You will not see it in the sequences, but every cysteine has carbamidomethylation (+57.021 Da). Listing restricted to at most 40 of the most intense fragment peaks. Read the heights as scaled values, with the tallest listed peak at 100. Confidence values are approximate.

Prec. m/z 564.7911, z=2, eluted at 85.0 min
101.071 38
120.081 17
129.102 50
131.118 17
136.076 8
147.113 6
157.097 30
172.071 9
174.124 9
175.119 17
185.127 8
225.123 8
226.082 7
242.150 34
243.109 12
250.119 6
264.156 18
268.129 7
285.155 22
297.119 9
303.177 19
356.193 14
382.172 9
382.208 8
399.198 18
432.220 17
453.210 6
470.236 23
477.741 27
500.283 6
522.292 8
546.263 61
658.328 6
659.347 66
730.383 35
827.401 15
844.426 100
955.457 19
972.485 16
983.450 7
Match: [Carbamyl]-LQNALNEQR, 99%
Modified residues: carbamylation on the N-terminus; Chemical formula: C45H77N17O17; Theoretical neutral mass: 1127.5683 Da; Precursor mass error: -0.6 ppm; Explained intensity: 76%; Protein: Nuclear mitotic apparatus protein 1 (NUMA1, Q14980); Residues: 1034-1042; Organism: Homo sapiens; Stretches of unproven order: none
Annotated peaks: y1 (175.119), y2 (303.177), y3 (432.220), y4 (546.263), y5 (659.347), y6 (730.383), y7 (844.426), y8 (972.485), b1 (157.097), b2 (285.155), b3 (399.198), b4 (470.236), y7-NH3 (827.401), y8-NH3 (955.457), y8-H2O++ (477.741), b2-NH3 (268.129), b3-NH3 (382.172), b4-NH3 (453.210), a1 (129.102), internal-AL (185.127), internal-QN (243.109), imm Q (101.071)

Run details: Sample species: Homo sapiens. Recorded for this sample: material: cells; strain: 143B.TK- and its rho0 derivative (mixed); method: SILAC labelling, Q Exactive; silac mix: rho0 cells versus parental 143B.TK- cells. Digest: trypsin. Ions fragmented via HCD.